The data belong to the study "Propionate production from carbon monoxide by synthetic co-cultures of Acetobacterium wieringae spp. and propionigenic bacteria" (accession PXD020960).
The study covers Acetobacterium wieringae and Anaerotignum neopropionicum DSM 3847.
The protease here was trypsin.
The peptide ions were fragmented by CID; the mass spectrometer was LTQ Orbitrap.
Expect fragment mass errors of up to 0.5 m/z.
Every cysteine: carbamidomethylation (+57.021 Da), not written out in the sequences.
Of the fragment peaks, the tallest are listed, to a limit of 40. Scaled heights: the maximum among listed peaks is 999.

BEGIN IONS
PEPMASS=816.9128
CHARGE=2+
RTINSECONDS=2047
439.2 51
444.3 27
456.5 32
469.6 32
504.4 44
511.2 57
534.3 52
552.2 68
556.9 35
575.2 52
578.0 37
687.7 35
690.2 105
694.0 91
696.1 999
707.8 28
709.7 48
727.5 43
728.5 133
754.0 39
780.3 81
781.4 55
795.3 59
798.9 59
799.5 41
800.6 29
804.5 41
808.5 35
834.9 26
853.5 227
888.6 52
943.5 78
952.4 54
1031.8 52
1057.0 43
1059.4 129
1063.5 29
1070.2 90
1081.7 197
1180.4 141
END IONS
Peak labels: 534.3 [b5-H2O] | 552.2 [b5] | 575.2 [y5] | 690.2 [y6] | 696.1 [y12^2] | 780.3 [b7] | 853.5 [y7] | 943.5 [b8] | 952.4 [y8] | 1063.5 [y9-H2O] | 1081.7 [y9] | 1180.4 [y10]
Interpretation: LEPIVEVYDANNEK 0.99
Molecular formula: C72H113N17O26
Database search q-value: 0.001
Taxon: Acetobacterium wieringae